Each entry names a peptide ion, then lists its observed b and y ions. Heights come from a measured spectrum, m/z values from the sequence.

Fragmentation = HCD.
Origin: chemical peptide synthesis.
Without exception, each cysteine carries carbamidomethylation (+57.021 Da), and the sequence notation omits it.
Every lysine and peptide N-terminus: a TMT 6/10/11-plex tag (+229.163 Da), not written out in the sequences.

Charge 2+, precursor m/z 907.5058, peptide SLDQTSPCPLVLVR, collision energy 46
[175.119, 71] y1, [274.187, 11] y2, [317.202, 68] b1, [387.271, 10] y3, [430.286, 22] b2, [486.340, 7] y4, [545.313, 100] b3, [599.424, 1] y5, [673.372, 29] b4, [696.477, 10] y6,
[774.419, 18] b5, [856.507, 2] y7, [861.452, 24] b6, [953.560, 7] y8, [1040.592, 4] y9, [1118.535, 6] b8, [1141.640, 2] y10, [1269.698, 4] y11

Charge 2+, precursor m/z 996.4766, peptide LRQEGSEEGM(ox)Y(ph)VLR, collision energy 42
[175.119, 100] y1, [288.203, 17] y2, [343.254, 19] b1, [387.271, 10] y3, [499.355, 22] b2, [515.280, 7] b7^2+, [579.801, 12] b8^2+, [608.312, 24] b9^2+, [627.414, 5] b3, [630.301, 9] y4,
[681.830, 6] b10^2+, [756.457, 15] b4, [813.478, 4] b5, [900.510, 4] b6, [1029.553, 10] b7, [1158.595, 8] b8, [1215.617, 4] b9

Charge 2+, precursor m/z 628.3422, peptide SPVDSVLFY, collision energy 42
[182.081, 11] y1, [317.202, 24] b1, [329.150, 10] y2, [414.255, 3] b2, [513.323, 13] b3, [715.382, 100] b5, [814.451, 49] b6, [927.535, 9] b7

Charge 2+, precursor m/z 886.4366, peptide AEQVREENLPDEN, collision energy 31
[133.061, 2] y1, [262.103, 3] y2, [301.207, 7] b1, [377.130, 2] y3, [430.250, 9] b2, [471.764, 3] b6^2+, [474.183, 38] y4, [536.285, 9] b7^2+, [558.308, 5] b3, [587.267, 4] y5,
[593.307, 17] b8^2+, [649.849, 30] b9^2+, [657.377, 5] b4, [698.375, 7] b10^2+, [755.889, 100] b11^2+, [813.478, 2] b5, [820.410, 37] b12^2+, [1071.563, 2] b7, [1115.496, 1] y9, [1185.606, 3] b8,
[1298.690, 7] b9

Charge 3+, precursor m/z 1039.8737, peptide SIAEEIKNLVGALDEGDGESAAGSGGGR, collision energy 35
[175.119, 7] y1, [232.140, 2] y2, [289.162, 2] y3, [317.202, 23] b1, [346.183, 5] y4, [430.286, 15] b2, [433.215, 5] y5, [490.237, 9] y6, [501.323, 13] b3, [561.274, 9] y7,
[615.379, 26] b7^2+, [630.366, 17] b4, [632.311, 9] y8, [672.400, 64] b8^2+, [719.343, 27] y9, [728.942, 64] b9^2+, [759.409, 27] b5, [778.477, 59] b10^2+, [806.987, 30] b11^2+, [842.506, 35] b12^2+,
[848.386, 3] y10, [872.493, 14] b6, [899.048, 15] b13^2+, [905.407, 100] y11, [956.561, 45] b14^2+, [1020.434, 5] y12, [1021.083, 13] b15^2+, [1049.593, 2] b16^2+, [1077.456, 30] y13, [1107.107, 28] b17^2+,
[1123.564, 8] y22^2+, [1135.618, 3] b18^2+, [1180.106, 6] y23^2+, [1200.139, 9] b19^2+, [1206.498, 53] y14, [1229.751, 4] b7, [1243.655, 4] b20^2+, [1244.627, 5] y24^2+, [1279.173, 3] b21^2+, [1309.149, 3] y25^2+,
[1314.692, 3] b22^2+, [1321.525, 25] y15, [1343.793, 4] b8, [1344.667, 8] y26^2+, [1401.209, 4] y27^2+, [1434.609, 15] y16, [1456.878, 5] b9, [1472.251, 10] b27^2+, [1505.646, 10] y17, [1555.946, 4] b10,
[1562.668, 52] y18, [1661.736, 17] y19, [1774.820, 6] y20, [1888.863, 7] y21

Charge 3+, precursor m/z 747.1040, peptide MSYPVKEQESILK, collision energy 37
[361.211, 54] b1, [376.276, 94] y1, [448.243, 72] b2, [489.360, 56] y2, [538.313, 31] y7^2+, [582.846, 31] b6^2+, [602.444, 18] y3, [611.306, 77] b3, [647.367, 42] b7^2+, [689.476, 54] y4,
[708.359, 9] b4, [711.397, 26] b8^2+, [716.942, 22] y8^2+, [775.918, 33] b9^2+, [807.427, 26] b5, [815.003, 100] y10^2+, [818.518, 24] y5, [819.434, 59] b10^2+, [875.976, 23] b11^2+, [896.535, 23] y11^2+,
[932.518, 31] b12^2+, [940.051, 41] y12^2+, [946.577, 26] y6, [1075.620, 31] y7, [1432.878, 6] y8, [1628.999, 5] y10

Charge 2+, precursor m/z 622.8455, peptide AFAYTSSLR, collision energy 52
[175.119, 91] y1, [288.203, 9] y2, [301.207, 74] b1, [375.235, 6] y3, [448.276, 78] b2, [462.267, 9] y4, [519.313, 100] b3, [563.315, 3] y5, [682.376, 26] b4, [726.378, 3] y6,
[783.424, 4] b5, [797.415, 2] y7, [944.484, 2] y8

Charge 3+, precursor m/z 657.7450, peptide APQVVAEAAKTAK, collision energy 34
[301.207, 100] b1, [376.276, 26] y1, [398.260, 6] b2, [447.313, 19] y2, [453.313, 10] y4^2+, [488.831, 12] y5^2+, [524.350, 24] y6^2+, [526.319, 24] b3, [548.361, 29] y3, [588.871, 12] y7^2+,
[624.390, 27] y8^2+, [625.387, 33] b4, [673.924, 28] y9^2+, [712.437, 12] b10^2+, [723.458, 21] y10^2+, [724.456, 18] b5, [762.961, 6] b11^2+, [787.488, 9] y11^2+, [795.493, 12] b6, [798.480, 3] b12^2+,
[836.014, 95] y12^2+, [905.618, 11] y4, [924.535, 13] b7, [976.656, 13] y5, [995.572, 9] b8, [1047.693, 14] y6, [1066.609, 6] b9, [1176.735, 14] y7, [1247.772, 22] y8, [1346.841, 14] y9,
[1445.909, 5] y10

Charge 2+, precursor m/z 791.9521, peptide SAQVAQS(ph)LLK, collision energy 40
[317.202, 36] b1, [376.276, 100] y1, [388.239, 39] b2, [489.360, 25] y2, [516.298, 85] b3, [602.444, 15] y3, [615.366, 41] b4, [686.403, 28] b5, [814.462, 13] b6

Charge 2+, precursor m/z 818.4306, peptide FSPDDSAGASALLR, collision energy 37
[175.119, 70] y1, [288.203, 7] y2, [377.239, 69] b1, [401.287, 5] y3, [464.271, 57] b2, [472.324, 7] y4, [559.356, 7] y5, [586.799, 1] y12^2+, [630.393, 4] y6, [676.350, 30] b4,
[687.415, 11] y7, [758.452, 10] y8, [791.377, 51] b5, [845.484, 100] y9, [878.409, 13] b6, [949.446, 10] b7, [960.511, 48] y10, [1006.468, 14] b8, [1075.538, 7] y11, [1077.505, 8] b9,
[1164.537, 9] b10, [1172.591, 40] y12, [1235.574, 11] b11, [1259.623, 28] y13, [1348.658, 7] b12

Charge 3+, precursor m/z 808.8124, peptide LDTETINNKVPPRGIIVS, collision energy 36
[205.118, 6] y2, [343.254, 22] b1, [458.281, 54] b2, [559.329, 8] b3, [644.409, 4] y6, [647.924, 10] y10^2+, [688.371, 20] b4, [704.945, 12] y11^2+, [741.462, 18] y7, [744.427, 80] b9^2+,
[761.967, 14] y12^2+, [789.419, 18] b5, [793.961, 92] b10^2+, [818.509, 4] y13^2+, [838.515, 100] y8, [842.488, 2] b11^2+, [869.033, 8] y14^2+, [902.503, 10] b6, [937.583, 14] y9, [984.078, 16] y16^2+,
[1016.546, 6] b7, [1041.591, 12] y17^2+, [1054.117, 4] b15^2+, [1110.659, 4] b16^2+, [1130.589, 6] b8, [1522.927, 2] y12

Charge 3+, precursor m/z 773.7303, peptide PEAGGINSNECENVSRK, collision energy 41
[266.692, 1] y2^2+, [327.223, 3] b1, [359.742, 1] y4^2+, [376.276, 45] y1, [416.764, 4] y5^2+, [456.266, 56] b2, [481.285, 2] y6^2+, [527.303, 24] b3, [532.377, 3] y2, [561.300, 4] y7^2+,
[584.324, 32] b4, [619.409, 7] y3, [641.346, 100] b5, [718.477, 4] y4, [754.430, 25] b6, [832.520, 6] y5, [868.473, 14] b7, [955.505, 5] b8, [961.563, 3] y6, [1069.548, 4] b9,
[1121.594, 4] y7, [1198.590, 2] b10, [1250.636, 2] y8, [1364.679, 3] y9, [1451.711, 2] y10, [1565.754, 2] y11, [1787.807, 1] b15, [1792.881, 1] y14

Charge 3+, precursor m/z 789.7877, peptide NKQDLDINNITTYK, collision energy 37
[344.213, 4] b1, [351.239, 3] b2^2+, [376.276, 23] y1, [415.268, 3] b3^2+, [472.782, 54] b4^2+, [529.324, 7] b5^2+, [539.339, 21] y2, [586.837, 100] b6^2+, [640.387, 20] y3, [643.379, 12] b7^2+,
[700.401, 30] b8^2+, [741.434, 39] y4, [757.422, 26] b9^2+, [813.964, 3] b10^2+, [854.518, 7] y5, [864.488, 5] b11^2+, [944.557, 7] b4, [968.561, 4] y6, [1057.641, 2] b5, [1082.604, 5] y7,
[1172.668, 10] b6, [1195.688, 3] y8, [1285.752, 2] b7, [1399.795, 2] b8, [1513.838, 2] b9

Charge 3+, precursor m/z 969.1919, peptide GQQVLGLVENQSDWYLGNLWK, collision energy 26
[376.276, 56] y1, [543.309, 6] b3, [562.355, 100] y2, [642.377, 23] b4, [675.439, 21] y3, [755.461, 36] b5, [789.482, 21] y4, [812.483, 17] b6, [846.503, 88] y5, [925.567, 51] b7,
[959.588, 43] y6, [1024.635, 43] b8, [1122.651, 21] y7, [1153.678, 20] b9